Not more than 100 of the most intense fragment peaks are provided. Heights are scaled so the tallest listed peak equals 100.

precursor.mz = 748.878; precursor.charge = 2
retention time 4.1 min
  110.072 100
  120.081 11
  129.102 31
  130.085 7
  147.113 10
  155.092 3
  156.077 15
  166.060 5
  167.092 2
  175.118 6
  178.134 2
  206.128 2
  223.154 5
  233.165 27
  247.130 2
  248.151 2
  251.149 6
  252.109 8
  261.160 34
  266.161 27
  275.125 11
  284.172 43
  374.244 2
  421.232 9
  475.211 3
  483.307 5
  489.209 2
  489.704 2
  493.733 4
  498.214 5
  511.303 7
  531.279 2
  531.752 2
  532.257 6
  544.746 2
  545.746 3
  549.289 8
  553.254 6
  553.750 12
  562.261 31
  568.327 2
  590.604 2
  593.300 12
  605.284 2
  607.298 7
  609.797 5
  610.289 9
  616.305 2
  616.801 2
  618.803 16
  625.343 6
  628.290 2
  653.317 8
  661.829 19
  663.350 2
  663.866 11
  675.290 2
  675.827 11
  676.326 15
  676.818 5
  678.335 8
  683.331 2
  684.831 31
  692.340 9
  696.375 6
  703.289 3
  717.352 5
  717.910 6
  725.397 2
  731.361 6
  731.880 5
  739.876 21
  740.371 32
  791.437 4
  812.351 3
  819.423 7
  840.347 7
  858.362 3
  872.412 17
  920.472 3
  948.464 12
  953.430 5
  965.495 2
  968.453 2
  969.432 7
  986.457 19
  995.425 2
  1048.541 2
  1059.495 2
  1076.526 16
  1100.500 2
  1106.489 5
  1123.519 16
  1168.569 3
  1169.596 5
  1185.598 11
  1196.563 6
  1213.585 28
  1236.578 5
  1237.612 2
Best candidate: LFIHNH[+57.0215]EQHHK, 0.90
Monoisotopic mass: 1495.7433 Da
Share of listed intensity explained: 76%
Bond coverage: 10 of 10
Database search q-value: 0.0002
From protein: Procollagen-lysine,2-oxoglutarate 5-dioxygenase 1 (PLOD1, Q02809)
Position in protein: 320-330
Species: Homo sapiens
Observed mass: 1495.741 Da
Order not fixed by the main ion series: none
Annotation: Imm-H at 110.072 | Imm-F at 120.081 | y1-H2O at 129.102 | y1-NH3 at 130.085 | y1 at 147.113 | int IH-CO at 223.154 | a2 at 233.165 | int HH-CO at 247.130 | int IH at 251.149 | int HN at 252.109 | b2 at 261.160 | y2-H2O at 266.161 | int HH at 275.125 | y2 at 284.172 | b3 at 374.244 | y3 at 421.232 | a4 at 483.307 | y7++ at 493.733 | b4 at 511.303 | y4-H2O at 531.279 | y4-NH3 at 532.257 | y4 at 549.289 | y8-H2O++ at 553.254 | y8-NH3++ at 553.750 | y8++ at 562.261 | b9++ at 607.298 | y9-H2O++ at 609.797 | y9-NH3++ at 610.289 | y9++ at 618.803 | b5 at 625.343 | b10++ at 675.827 | b10++ isotope at 676.326 | y5 at 678.335 | y10-H2O++ at 683.331 | y10++ at 692.340 | p-H2O++ at 739.876 | p-NH3++ at 740.371 | a6 at 791.437 | b6 at 819.423 | y6 at 872.412 | a7 at 920.472 | b7 at 948.464 | y7-H2O at 968.453 | y7-NH3 at 969.432 | y7 at 986.457 | b8-NH3 at 1059.495 | b8 at 1076.526 | y8-NH3 at 1106.489 | y8 at 1123.519 | a9 at 1185.598 | b9-NH3 at 1196.563 | b9 at 1213.585

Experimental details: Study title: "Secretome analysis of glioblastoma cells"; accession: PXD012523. Source organism: Homo sapiens. The study asks which proteins glioblastoma cells secrete under hypoxia in a PERK-dependent way. Conditioned serum-free media from LN308 cells were collected after 72 h under hypoxia or normoxia, with or without the PERK inhibitor GSK2606414, and analysed by label-free shotgun proteomics. Experimental condition: strain: LN308 glioblastoma cell line; material: conditioned medium (secretome); medium: serum-free DMEM; extract: ethanol-precipitated proteins, tryptic digest. Digestion was done with trypsin. Tandem mass spectra were obtained on Q Exactive by means of HCD fragmentation.